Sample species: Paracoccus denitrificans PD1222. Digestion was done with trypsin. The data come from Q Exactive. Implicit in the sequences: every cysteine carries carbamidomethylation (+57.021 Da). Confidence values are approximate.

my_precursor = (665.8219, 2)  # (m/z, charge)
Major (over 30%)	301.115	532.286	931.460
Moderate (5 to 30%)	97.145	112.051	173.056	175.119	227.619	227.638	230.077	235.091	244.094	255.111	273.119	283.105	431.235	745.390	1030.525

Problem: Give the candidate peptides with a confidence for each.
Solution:
- GDGAVGENVTANAR (prob. 0.99)

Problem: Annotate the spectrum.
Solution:
  175.119 y(1)
  431.235 y(4)
  532.286 y(5)
  745.390 y(7)
  931.460 y(9)
  1030.525 y(10)
  173.056 b(2)
  230.077 b(3)
  301.115 b(4)
  283.105 b(4)-H2O
  273.119 a(4)
  244.094 internal EN

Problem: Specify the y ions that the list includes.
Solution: y1, y4, y5, y7, y9 and y10.

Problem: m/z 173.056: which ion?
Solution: The annotation at m/z 173.056 is b(2), which stands for the first 2 residues (GD), charge 1+.